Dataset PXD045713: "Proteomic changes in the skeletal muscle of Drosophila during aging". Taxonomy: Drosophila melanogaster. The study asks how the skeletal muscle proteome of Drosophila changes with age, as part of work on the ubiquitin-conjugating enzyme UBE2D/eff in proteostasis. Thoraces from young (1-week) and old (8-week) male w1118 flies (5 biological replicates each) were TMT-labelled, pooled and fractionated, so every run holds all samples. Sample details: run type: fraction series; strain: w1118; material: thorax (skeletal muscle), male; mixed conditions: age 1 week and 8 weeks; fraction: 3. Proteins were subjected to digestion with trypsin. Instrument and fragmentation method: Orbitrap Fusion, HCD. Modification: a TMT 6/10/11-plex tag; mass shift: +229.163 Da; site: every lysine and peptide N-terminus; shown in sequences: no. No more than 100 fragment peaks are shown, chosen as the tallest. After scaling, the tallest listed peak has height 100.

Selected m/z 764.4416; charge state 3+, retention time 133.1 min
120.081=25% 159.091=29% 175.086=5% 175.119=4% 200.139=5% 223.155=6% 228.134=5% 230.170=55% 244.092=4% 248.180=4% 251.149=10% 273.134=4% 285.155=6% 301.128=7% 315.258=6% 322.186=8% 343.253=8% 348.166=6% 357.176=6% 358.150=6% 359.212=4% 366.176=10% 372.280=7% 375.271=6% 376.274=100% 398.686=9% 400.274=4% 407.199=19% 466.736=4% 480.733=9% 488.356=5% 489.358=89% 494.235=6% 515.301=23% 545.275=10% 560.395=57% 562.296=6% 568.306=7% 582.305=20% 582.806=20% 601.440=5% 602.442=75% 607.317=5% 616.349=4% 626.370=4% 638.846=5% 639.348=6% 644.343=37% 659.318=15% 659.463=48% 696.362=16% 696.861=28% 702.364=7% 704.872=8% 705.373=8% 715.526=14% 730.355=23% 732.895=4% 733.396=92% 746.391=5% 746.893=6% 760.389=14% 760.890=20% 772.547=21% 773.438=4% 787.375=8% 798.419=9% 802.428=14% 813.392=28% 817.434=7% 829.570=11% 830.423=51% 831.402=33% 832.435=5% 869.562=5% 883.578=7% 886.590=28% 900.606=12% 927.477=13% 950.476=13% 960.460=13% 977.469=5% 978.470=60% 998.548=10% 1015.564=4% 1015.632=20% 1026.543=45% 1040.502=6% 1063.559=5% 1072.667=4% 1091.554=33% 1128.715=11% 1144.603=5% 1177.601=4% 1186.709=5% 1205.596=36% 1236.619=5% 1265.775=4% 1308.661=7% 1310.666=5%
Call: IGDEWPVHLDQLVALK 99%
Calculated mass: 2290.3091 Da
Bond coverage: 15 of 15
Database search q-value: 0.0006
From protein: Glycogen phosphorylase (Glyp, Q9XTL9)
Residues: 508-523
Species: Drosophila melanogaster
Residues the ladder does not order: none
Marked peaks: 376.274 is y1, 489.358 is y2, 560.395 is y3, 659.463 is y4, 772.547 is y5, 900.606 is y6, 1015.632 is y7, 1128.715 is y8, 1265.775 is y9, 343.253 is b1, 400.274 is b2, 515.301 is b3, 644.343 is b4, 830.423 is b5, 927.477 is b6, 1026.543 is b7, 582.305 is b8++, 638.846 is b9++, 696.362 is b10++, 760.389 is b11++, 883.578 is y6-NH3, 315.258 is a1, 372.280 is a2, 616.349 is a4, 802.428 is a5, 998.548 is a7, 357.176 is internal LDQ, 366.176 is internal HLD, 494.235 is internal HLDQ, 562.296 is internal PVHLD, 159.091 is Imm-W, 230.170 is intact tag, 582.806 is b8++ iso1, 639.348 is b9++ iso1, 760.890 is b11++ iso1